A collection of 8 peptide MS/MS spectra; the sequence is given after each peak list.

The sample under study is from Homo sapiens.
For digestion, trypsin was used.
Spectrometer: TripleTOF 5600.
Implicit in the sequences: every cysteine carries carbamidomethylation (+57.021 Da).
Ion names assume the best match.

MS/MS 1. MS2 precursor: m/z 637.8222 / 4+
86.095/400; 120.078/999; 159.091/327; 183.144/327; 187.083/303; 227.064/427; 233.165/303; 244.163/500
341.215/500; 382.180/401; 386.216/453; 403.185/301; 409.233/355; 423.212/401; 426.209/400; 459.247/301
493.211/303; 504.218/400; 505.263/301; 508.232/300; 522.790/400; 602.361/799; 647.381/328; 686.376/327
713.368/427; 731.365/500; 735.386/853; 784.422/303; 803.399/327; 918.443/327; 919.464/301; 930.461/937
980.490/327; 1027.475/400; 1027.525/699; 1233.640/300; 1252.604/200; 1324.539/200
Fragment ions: [(86.095, "L/I immonium"), (120.078, "F immonium"), (244.163, "y2"), (341.215, "b3"), (731.365, "y6"), (918.443, "b8"), (930.461, "y8"), (1027.525, "y9")]
Leading candidate: VLQQFAACFLETLPAQEEQTPK (high, 90%)

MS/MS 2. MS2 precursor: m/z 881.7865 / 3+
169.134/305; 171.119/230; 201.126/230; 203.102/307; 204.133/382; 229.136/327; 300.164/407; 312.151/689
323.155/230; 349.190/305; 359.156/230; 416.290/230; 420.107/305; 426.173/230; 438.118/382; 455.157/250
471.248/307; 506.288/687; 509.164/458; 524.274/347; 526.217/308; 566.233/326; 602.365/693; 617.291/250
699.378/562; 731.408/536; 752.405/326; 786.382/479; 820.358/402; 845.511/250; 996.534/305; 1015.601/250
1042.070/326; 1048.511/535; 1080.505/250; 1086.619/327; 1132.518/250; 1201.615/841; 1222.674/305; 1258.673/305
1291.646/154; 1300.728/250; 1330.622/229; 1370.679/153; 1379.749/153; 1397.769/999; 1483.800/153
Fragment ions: [(204.133, "y2"), (416.290, "y4"), (455.157, "b5-NH3"), (471.248, "internal DLEL"), (602.365, "y5"), (699.378, "y12^2+"), (731.408, "y6"), (820.358, "b9-H2O"), (1042.070, "y19-H2O^2+"), (1048.511, "b11"), (1086.619, "y9"), (1300.728, "y11"), (1379.749, "y12-H2O"), (1397.769, "y12")]
Leading candidate: NGQGDAPPTPLPTPVDLELEWVLGK (high, 90%)

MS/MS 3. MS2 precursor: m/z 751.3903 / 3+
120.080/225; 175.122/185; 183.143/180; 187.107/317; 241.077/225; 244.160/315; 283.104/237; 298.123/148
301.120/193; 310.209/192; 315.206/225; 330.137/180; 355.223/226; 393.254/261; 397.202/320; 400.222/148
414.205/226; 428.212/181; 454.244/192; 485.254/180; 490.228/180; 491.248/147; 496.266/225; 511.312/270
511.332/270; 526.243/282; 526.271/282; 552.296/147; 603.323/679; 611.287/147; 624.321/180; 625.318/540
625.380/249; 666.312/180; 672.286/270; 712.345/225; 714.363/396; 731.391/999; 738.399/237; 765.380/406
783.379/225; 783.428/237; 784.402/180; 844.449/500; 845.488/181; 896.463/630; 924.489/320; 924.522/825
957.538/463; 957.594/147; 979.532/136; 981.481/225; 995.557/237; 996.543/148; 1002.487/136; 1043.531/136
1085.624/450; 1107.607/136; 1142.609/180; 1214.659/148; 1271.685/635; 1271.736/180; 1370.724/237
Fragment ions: [(175.122, "y1"), (283.104, "b3-H2O"), (301.120, "b3"), (603.323, "y4"), (672.286, "b6"), (714.363, "y5-NH3"), (731.391, "y5"), (957.538, "y7"), (981.481, "b9"), (1085.624, "y8"), (1214.659, "y9"), (1271.685, "y10"), (1370.724, "y11")]
Leading candidate: DGQELEPLVGEQLLQLWER (high, 90%)

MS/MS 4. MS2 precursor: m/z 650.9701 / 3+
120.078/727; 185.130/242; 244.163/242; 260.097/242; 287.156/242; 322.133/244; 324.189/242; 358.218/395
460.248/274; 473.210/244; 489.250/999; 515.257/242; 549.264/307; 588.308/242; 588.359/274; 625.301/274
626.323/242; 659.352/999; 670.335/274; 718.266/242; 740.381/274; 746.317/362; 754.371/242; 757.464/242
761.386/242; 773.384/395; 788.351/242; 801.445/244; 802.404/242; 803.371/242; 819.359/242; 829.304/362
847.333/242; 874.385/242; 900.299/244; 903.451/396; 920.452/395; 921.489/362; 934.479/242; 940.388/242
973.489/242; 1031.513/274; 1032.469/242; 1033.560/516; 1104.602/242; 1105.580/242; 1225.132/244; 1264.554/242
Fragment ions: [(120.078, "F immonium"), (244.163, "y2"), (489.250, "y4"), (588.308, "y5"), (659.352, "y6"), (773.384, "y7"), (847.333, "b8"), (903.451, "y8-NH3"), (920.452, "y8"), (1033.560, "y9"), (1104.602, "y10")]
Leading candidate: GDSETDLEALFNAVMNPK (high, 90%)

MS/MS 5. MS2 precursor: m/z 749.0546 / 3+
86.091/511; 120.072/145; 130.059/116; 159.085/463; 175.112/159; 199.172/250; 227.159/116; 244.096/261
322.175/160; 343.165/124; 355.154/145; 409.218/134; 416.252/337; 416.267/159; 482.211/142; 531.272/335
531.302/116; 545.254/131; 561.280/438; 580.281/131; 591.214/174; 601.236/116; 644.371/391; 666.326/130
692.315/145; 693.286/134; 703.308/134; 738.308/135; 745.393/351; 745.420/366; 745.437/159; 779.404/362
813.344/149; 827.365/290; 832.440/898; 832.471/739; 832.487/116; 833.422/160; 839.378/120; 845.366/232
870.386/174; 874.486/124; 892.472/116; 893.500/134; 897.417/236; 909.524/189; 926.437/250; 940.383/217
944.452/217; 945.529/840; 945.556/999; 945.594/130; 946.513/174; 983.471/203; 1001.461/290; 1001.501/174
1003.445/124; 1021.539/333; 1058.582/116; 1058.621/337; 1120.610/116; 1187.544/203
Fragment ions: [(416.267, "y3"), (644.371, "y5"), (745.420, "y6"), (827.365, "b9-H2O"), (832.440, "y7"), (845.366, "b9"), (926.437, "b10-H2O"), (944.452, "b10"), (945.529, "y8"), (983.471, "b11-H2O"), (1001.461, "b11"), (1001.501, "y19-NH3^2+"), (1058.621, "y9"), (1187.544, "b12")]
Leading candidate: ILACGGDGTVGWILSTLDQLR (high, 90%)

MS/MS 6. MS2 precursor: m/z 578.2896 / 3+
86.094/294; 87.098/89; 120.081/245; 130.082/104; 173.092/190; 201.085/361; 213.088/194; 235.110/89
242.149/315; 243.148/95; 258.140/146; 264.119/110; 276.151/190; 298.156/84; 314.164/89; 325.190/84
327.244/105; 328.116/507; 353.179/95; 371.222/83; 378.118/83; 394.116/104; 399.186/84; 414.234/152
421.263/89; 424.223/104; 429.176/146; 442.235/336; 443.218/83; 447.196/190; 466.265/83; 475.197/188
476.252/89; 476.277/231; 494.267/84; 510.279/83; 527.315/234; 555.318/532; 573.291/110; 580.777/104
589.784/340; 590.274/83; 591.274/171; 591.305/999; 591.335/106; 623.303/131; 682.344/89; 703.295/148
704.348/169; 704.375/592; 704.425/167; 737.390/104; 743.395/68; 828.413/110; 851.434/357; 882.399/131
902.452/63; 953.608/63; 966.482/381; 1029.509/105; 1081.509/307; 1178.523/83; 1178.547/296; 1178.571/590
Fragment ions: [(86.094, "L/I immonium"), (120.081, "F immonium"), (173.092, "a2"), (201.085, "b2"), (213.088, "internal PD"), (242.149, "internal LGA"), (276.151, "y2"), (328.116, "internal PDD"), (353.179, "b4-H2O"), (371.222, "y3-H2O"), (414.234, "a5"), (424.223, "b5-H2O"), (442.235, "b5"), (476.277, "y4"), (555.318, "b6"), (573.291, "y5-H2O"), (580.777, "y10-H2O^2+"), (589.784, "y10^2+"), (591.305, "y5"), (703.295, "internal PDDFID"), (704.375, "y6"), (851.434, "y7"), (966.482, "y8"), (1029.509, "b10"), (1081.509, "y9"), (1178.547, "y10")]
Leading candidate: AELGALPDDFIDSLEK (very high, 99%)

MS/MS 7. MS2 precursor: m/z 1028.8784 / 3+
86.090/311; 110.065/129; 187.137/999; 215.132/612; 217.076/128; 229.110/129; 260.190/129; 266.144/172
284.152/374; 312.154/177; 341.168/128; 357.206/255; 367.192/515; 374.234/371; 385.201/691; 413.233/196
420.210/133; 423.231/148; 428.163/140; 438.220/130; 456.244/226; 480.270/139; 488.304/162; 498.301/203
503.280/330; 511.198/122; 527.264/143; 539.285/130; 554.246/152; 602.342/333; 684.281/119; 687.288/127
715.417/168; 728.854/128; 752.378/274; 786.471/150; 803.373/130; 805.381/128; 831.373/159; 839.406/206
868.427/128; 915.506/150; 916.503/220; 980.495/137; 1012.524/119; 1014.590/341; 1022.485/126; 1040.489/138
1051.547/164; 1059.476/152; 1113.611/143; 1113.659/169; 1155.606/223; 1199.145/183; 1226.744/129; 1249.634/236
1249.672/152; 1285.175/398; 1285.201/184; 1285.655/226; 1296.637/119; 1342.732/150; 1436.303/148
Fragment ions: [(374.234, "y3"), (385.201, "b4-H2O"), (423.231, "internal SVVH"), (456.244, "internal IVEN"), (498.301, "b5-H2O"), (503.280, "y4"), (602.342, "y5"), (786.471, "y7"), (915.506, "y8"), (1014.590, "y9"), (1113.659, "y10"), (1155.606, "y22^2+"), (1199.145, "y23^2+"), (1226.744, "y11"), (1249.634, "y24^2+"), (1285.175, "y25^2+")]
Leading candidate: TLSTIATSTDAASVVHSTDLVVEAIVENLK (high, 90%)

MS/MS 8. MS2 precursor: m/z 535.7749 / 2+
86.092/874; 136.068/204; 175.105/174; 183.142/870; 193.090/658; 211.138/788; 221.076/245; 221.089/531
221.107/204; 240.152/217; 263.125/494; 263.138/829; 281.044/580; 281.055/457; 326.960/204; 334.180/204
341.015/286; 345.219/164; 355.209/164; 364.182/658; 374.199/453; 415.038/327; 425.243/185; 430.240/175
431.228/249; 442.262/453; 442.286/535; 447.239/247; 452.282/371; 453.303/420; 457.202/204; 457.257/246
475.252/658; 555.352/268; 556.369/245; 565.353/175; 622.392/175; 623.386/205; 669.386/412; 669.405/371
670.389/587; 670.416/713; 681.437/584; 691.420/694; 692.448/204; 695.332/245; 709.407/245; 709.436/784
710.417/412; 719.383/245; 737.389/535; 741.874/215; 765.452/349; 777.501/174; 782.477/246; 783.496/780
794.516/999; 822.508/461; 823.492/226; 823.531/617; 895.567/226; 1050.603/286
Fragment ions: [(221.089, "b2"), (334.180, "b3"), (345.219, "y3"), (719.383, "y7-H2O"), (737.389, "y7")]
Leading candidate: GYLAYTGLGR (high, 90%)